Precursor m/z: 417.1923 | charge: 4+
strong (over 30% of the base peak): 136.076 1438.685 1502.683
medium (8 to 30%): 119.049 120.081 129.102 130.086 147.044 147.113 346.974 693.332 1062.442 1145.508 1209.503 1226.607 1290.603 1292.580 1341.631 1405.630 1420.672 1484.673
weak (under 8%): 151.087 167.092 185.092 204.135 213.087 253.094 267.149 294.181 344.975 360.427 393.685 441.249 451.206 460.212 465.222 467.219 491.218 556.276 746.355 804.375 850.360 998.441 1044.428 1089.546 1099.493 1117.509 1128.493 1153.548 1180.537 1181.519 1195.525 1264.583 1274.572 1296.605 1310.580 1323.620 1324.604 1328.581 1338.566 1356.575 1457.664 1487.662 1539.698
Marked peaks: 147.113: y1 +K; 294.181: y2 +F; 441.249: y3 +F; 556.276: y4 +D; 693.332: y5 +H; 1290.603: y9; 1405.630: y10 +D; 1502.683: y11 +P; 129.102: y1-18; 130.086: y1-17; 1226.607: y9-64; 1341.631: y10-64; 1438.685: y11-64; 1484.673: y11-18; 185.092: internal-PD-28; 213.087: internal-PD; 253.094: internal-HD; 120.081: immonium F; 136.076: immonium Y
Leading candidate: YPDH[+57.0215]M[+15.9949]KQHDFFK (35%); alternatively YPDHM[+15.9949]K[+57.0215]QHDFFK (25%); alternatively YPD[+57.0215]HM[+15.9949]KQHDFFK (10%); alternatively other (30%)
Neutral mass: 1664.740 Da

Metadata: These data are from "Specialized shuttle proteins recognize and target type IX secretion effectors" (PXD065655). Material from Flavobacterium johnsoniae was analysed. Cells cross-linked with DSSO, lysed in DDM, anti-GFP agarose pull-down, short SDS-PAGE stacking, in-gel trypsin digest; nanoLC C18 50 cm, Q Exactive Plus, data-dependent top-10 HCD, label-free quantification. Conditions of this sample: strain: CJ1827 (streptomycin-resistant derivative of ATCC 17061); material: cell lysate; medium: Casitone Yeast Extract (CYE); extract: anti-GFP co-immunoprecipitation after DSSO cross-linking. Peptides were produced with trypsin as the protease. Spectra were acquired on Q Exactive Plus. Note that fragments of known charge are reported as if singly charged.